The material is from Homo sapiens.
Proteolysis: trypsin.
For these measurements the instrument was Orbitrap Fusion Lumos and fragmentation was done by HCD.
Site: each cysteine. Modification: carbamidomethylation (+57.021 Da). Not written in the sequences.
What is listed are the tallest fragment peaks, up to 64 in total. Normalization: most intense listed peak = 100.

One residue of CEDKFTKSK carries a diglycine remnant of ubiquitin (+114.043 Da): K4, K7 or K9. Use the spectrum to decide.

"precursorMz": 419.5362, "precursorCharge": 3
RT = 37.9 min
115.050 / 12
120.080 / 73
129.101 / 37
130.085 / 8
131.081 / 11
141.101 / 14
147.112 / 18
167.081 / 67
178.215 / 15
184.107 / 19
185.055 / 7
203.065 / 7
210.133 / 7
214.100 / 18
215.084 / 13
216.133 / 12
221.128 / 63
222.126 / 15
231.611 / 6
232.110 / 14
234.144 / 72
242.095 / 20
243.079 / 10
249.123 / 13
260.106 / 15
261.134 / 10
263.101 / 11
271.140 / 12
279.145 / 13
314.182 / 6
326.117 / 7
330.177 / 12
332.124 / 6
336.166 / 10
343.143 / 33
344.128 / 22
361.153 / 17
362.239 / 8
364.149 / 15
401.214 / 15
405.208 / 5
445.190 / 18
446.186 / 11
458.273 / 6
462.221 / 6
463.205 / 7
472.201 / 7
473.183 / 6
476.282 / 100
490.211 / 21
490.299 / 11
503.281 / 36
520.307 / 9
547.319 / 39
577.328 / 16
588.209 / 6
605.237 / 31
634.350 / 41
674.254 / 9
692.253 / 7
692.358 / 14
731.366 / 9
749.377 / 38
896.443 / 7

y1+ at 147.112 and y2+ at 234.144 can be matched with the modification on K7, but not with it on K9. For y3+ at 476.282 and y4+ at 577.328, K7 gives a match and placement on K4 gives none. The position is K7, as in CEDKFTK[GG]SK.

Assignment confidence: very high
Identified fragments:
* 120.080 = immonium F
* 129.101 = y1-H2O+
* 130.085 = y1-NH3+
* 147.112 = y1+
* 216.133 = y2-H2O+
* 234.144 = y2+
* 332.124 = b5-NH3++
* 458.273 = y3-H2O+
* 476.282 = y3+
* 577.328 = y4+